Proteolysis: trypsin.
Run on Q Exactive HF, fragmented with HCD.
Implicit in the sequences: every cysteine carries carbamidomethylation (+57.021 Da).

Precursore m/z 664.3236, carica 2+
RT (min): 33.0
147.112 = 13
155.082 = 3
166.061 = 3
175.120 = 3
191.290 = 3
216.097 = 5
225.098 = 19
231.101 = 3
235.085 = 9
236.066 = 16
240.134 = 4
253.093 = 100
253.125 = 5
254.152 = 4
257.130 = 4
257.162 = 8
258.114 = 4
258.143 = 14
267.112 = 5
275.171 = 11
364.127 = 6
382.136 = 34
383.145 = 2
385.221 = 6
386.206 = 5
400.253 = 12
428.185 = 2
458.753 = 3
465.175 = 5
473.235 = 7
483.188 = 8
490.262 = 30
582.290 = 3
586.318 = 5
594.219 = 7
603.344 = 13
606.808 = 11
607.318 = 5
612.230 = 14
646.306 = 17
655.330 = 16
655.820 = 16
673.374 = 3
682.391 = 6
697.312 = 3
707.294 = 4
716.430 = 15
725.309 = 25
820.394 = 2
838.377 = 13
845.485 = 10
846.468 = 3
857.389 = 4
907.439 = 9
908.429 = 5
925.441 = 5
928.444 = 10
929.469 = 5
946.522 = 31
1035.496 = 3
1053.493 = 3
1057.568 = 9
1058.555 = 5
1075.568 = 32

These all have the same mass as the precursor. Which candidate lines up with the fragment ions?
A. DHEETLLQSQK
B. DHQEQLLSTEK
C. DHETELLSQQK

The answer is C. b and y ions that find a matching peak: 13 for A, 4 for B and 16 for C.

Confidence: probable, 90%
Fragment assignments: y1 147.112, y2 275.171, y4 490.262, y5 603.344, y6 716.430, y7 845.485, y8 946.522, y9 1075.568, y10++ 606.808, b2 253.093, b3 382.136, b4 483.188, b5 612.230, b6 725.309, b8 925.441, b9 1053.493, y2-H2O 257.162, y2-NH3 258.143, y3-H2O 385.221, y3-NH3 386.206, y4-NH3 473.235, y5-NH3 586.318, y9-H2O 1057.568, y9-NH3 1058.555, b2-H2O 235.085, b3-H2O 364.127, b4-H2O 465.175, b5-H2O 594.219, b6-H2O 707.294, b7-H2O 820.394, a2 225.098, a6 697.312, precursor-H2O++ 655.330, precursor-NH3++ 655.820, int(SQ) 216.097